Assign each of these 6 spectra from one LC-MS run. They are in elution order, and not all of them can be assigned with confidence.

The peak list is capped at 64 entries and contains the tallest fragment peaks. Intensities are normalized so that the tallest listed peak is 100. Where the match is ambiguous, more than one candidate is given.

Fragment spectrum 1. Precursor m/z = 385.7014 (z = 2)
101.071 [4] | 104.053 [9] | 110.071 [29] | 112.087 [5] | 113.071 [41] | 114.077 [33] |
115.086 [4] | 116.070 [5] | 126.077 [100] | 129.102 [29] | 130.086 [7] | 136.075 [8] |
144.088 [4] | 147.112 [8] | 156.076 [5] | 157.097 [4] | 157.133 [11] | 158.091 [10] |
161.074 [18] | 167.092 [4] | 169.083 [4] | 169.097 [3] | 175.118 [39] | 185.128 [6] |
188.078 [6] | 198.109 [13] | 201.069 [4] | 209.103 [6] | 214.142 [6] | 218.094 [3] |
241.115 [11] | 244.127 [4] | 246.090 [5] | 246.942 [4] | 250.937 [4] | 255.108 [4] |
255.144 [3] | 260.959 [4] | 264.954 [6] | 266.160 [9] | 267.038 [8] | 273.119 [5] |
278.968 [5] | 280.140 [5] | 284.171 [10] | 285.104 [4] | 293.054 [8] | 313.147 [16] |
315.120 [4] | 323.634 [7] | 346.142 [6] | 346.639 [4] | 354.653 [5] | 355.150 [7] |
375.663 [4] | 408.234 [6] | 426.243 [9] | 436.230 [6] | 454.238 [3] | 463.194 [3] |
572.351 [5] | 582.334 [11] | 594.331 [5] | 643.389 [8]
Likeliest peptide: (+57.02)-MGVAAHK
Confidence in the match: 0.65
Lower-ranked matches: M(+57.02)GVAAHK 0.10; another sequence or form 0.25
Positional isomers that this scan does not fully resolve.
Peak assignments (top candidate): 110.07 imm. H, 129.10 y1-H2O, 161.07 a1, 582.33 y6, 284.17 y2, 426.24 y4, 104.05 imm. M, 266.16 y2-H2O, 147.11 y1, 130.09 y1-NH3, 408.23 y4-H2O, 246.09 b2, 218.09 a2

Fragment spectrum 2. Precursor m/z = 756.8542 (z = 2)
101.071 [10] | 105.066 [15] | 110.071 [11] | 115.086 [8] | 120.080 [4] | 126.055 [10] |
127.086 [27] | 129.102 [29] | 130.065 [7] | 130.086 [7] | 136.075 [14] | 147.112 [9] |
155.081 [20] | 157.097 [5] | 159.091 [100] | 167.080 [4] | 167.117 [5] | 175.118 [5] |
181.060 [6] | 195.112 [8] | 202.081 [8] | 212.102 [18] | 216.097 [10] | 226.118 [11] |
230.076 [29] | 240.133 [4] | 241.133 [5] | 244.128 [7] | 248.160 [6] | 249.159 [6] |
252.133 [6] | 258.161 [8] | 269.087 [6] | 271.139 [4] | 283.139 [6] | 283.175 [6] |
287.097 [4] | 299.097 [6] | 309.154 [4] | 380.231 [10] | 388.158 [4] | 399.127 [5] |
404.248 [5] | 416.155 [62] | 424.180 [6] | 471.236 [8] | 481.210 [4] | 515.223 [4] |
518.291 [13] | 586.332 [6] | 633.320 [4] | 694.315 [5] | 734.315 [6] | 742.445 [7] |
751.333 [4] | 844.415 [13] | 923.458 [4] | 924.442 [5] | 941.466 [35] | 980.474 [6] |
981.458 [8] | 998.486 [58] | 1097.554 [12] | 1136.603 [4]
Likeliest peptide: NDWVGPPNDNGVTK
Confidence in the match: 0.99
Modifications: none
Precursor error: -4.4 ppm
Matched intensity: 71%
From protein: Alpha-amylase 1A (AMY1A, P0DUB6)
Peak assignments: 159.09 imm. W, 416.16 b3, 998.49 y10, 941.47 y9, 230.08 b2, 129.10 y1-H2O, 127.09 internal-GP-CO, 155.08 internal-GP, 212.10 internal-PN, 844.42 y8, 518.29 y5, 1097.55 y11, 147.11 y1, 981.46 y10-NH3, 202.08 a2, 471.24 y9²⁺, 195.11 internal-PP, 130.09 y1-NH3, 424.18 internal-PPND, 252.13 internal-GPP, 248.16 y2, 980.47 y10-H2O, 924.44 y9-NH3, 399.13 b3-NH3, 404.25 y4, 167.12 internal-PP-CO, 157.10 internal-VG, 287.10 internal-DNG, 309.15 internal-PPN, 388.16 a3, 271.14 internal-NGV, 633.32 y6, 515.22 b4, 923.46 y9-H2O

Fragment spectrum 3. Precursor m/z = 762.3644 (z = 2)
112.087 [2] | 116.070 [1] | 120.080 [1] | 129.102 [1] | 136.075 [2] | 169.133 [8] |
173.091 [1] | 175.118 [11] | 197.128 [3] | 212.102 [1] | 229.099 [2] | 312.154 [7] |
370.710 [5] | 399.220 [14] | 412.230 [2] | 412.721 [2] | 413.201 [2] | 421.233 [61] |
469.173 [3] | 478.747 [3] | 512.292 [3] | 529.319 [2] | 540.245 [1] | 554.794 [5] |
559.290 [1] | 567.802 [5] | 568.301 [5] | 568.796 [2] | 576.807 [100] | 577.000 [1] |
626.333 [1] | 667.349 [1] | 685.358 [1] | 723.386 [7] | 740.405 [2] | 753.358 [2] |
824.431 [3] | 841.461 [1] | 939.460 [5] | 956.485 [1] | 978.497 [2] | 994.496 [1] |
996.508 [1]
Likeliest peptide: C(+39.99)LDPVDTPNPTRR
Confidence in the match: 0.70
Lower-ranked matches: another sequence or form 0.30
Peak assignments: 576.81 y10²⁺, 421.23 y7²⁺, 175.12 y1, 169.13 internal-PV-CO, 312.15 internal-DPV, 723.39 y6-NH3, 370.71 y6²⁺, 568.30 y10-H2O²⁺ 13C, 567.80 y10-H2O²⁺, 939.46 y8-NH3, 469.17 b4, 824.43 y7-NH3, 512.29 y4-NH3, 197.13 internal-PV, 478.75 y8²⁺, 412.72 y7-NH3²⁺, 413.20 internal-PVDT, 529.32 y4, 112.09 imm. R-NH3, 753.36 precursor-H2O²⁺, 740.41 y6, 229.10 a2, 412.23 y7-H2O²⁺, 626.33 y5-NH3, 956.49 y8, 212.10 internal-PN, 841.46 y7

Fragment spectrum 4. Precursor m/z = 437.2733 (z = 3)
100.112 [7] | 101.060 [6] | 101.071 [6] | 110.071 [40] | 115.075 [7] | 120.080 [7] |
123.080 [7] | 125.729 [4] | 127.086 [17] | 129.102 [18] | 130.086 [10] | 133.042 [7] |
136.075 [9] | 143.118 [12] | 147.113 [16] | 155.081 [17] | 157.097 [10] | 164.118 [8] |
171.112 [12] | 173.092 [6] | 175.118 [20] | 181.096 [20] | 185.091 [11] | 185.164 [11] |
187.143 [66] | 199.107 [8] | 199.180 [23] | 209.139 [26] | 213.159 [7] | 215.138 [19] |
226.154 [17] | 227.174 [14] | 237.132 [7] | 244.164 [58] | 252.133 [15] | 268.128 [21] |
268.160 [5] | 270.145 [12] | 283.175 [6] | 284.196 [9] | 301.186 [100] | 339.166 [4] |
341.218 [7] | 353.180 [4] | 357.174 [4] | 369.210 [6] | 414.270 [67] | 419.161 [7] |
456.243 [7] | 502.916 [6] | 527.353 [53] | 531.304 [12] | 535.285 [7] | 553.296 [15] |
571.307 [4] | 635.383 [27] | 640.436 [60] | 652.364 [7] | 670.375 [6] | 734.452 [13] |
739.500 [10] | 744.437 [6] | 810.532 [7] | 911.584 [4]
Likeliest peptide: TLSPTAVLILGPK
Confidence in the match: 0.99
Modifications: none
Precursor error: -2.8 ppm
Matched intensity: 72%
From protein: BPI fold-containing family B member 1 (BPIFB1, Q8TDL5)
Peak assignments: 301.19 y3, 414.27 y4, 187.14 a2, 640.44 y6, 244.16 y2, 527.35 y5, 199.18 internal-LI-CO, 181.10 internal-PT-H2O, 215.14 b2, 129.10 y1-H2O, 155.08 internal-GP, 226.15 y2-H2O, 127.09 internal-GP-CO, 147.11 y1, 252.13 internal-PTA-H2O, 553.30 b6-H2O, 227.17 internal-LI, 143.12 internal-AV-CO, 171.11 internal-AV, 270.15 internal-PTA, 185.09 internal-SP, 185.16 internal-VL-CO, 157.10 internal-SP-CO, 739.50 y7, 130.09 y1-NH3, 284.20 internal-AVL, 199.11 internal-PT, 213.16 internal-VL, 652.36 b7-H2O, 283.18 y3-H2O, 369.21 internal-PTAV, 670.38 b7, 173.09 internal-TA, 571.31 b6, 911.58 y9, 357.17 internal-SPTA

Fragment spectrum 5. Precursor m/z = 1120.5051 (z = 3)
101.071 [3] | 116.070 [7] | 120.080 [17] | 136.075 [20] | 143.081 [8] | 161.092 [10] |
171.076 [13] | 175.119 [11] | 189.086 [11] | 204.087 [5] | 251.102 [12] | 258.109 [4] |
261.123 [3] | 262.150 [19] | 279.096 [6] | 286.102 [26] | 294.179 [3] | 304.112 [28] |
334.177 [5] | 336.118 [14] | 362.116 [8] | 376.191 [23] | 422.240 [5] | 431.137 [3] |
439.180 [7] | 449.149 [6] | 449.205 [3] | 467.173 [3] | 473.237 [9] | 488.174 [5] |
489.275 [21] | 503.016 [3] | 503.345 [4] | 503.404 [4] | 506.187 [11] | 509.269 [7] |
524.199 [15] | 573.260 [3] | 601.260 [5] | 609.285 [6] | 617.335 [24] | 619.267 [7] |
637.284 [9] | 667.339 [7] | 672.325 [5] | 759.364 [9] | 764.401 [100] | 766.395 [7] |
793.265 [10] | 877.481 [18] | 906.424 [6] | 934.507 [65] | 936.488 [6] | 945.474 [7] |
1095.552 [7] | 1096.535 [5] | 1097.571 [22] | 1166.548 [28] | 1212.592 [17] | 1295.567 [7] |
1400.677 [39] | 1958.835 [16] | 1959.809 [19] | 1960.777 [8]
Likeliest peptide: WESGYN(+0.98)TRATNYNAGDRSTDYGIFQINSR picked at isotope +2
Confidence in the match: 0.50
Lower-ranked matches: WESGYNTRATN(+0.98)YNAGDRSTDYGIFQINSR picked at isotope +2 0.20; WESGYNTRATNYN(+0.98)AGDRSTDYGIFQINSR picked at isotope +2 0.15; WESGYNTRATNYNAGDRSTDYGIFQINSR picked at isotope +3 0.05
Deamidation and a 13C precursor both add about 1 Da.
From protein: Lysozyme C (LYZ, P61626)
Peak assignments (top candidate): 764.40 y6, 934.51 y8, 1400.68 y12, 304.11 internal-STD, 286.10 internal-STD-H2O, 617.34 y5, 376.19 y3, 1097.57 y9, 489.28 y4, 136.08 imm. Y, 262.15 y2, 877.48 y7, 1212.59 y10, 120.08 imm. F, 336.12 internal-GYN(+0.98), 171.08 internal-ST-H2O, 251.10 internal-YN(+0.98)-CO, 189.09 internal-ST, 175.12 y1, 161.09 internal-ST-CO, 279.10 internal-YN(+0.98), 334.18 internal-YGI, 467.17 internal-STDY, 101.07 imm. Q

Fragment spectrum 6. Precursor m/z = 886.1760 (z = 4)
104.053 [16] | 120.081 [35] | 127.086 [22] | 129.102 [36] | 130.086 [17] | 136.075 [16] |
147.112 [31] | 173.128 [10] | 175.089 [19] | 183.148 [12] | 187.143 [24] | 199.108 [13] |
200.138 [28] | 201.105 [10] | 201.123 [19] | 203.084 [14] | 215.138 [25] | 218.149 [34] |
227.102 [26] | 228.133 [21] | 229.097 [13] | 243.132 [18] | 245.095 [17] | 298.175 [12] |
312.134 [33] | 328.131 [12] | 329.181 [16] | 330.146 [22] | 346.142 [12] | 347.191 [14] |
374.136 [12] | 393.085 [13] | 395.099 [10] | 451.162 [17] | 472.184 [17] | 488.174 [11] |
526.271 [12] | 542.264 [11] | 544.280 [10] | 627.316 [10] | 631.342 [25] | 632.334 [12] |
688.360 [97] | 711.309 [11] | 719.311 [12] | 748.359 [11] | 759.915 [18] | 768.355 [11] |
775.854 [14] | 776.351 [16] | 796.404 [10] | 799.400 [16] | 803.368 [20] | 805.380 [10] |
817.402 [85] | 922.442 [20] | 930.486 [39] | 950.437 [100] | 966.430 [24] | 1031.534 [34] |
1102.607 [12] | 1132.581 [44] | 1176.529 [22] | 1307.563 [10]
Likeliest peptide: AMTVDREFPEMNLESVTPM(+15.99)TLTTLEGGNLEAK picked at isotope +1
Confidence in the match: 0.65
Lower-ranked matches: AMTVDREFPEM(+15.99)NLESVTPMTLTTLEGGNLEAK picked at isotope +1 0.20
Positional isomers that this scan does not fully resolve.
From protein: Lipocalin-1 (LCN1, P31025)
Peak assignments (top candidate): 950.44 b8, 688.36 y7, 817.40 y8, 1132.58 y11, 930.49 y9, 129.10 y1-H2O, 120.08 imm. F, 1031.53 y10, 218.15 y2, 147.11 y1, 200.14 y2-H2O, 227.10 internal-PE, 215.14 internal-TL, 631.34 y6, 187.14 internal-TL-CO, 1176.53 b10, 228.13 internal-NL, 922.44 a8, 803.37 b7, 201.12 y2-NH3, 175.09 a2, 243.13 internal-LE, 245.10 internal-PM(+15.99), 472.18 internal-PEMN, 130.09 y1-NH3, 329.18 y3-H2O, 104.05 imm. M, 347.19 y3, 203.08 b2, 199.11 internal-TP, 298.18 internal-VTP, 328.13 internal-TPM(+15.99)-H2O, 346.14 internal-TPM(+15.99), 711.31 b12²⁺, 1307.56 b11

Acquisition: Species in the dataset: Mycobacterium tuberculosis and Homo sapiens. The digest was prepared with trypsin. Acquisition details: instrument Q Exactive, fragmentation HCD.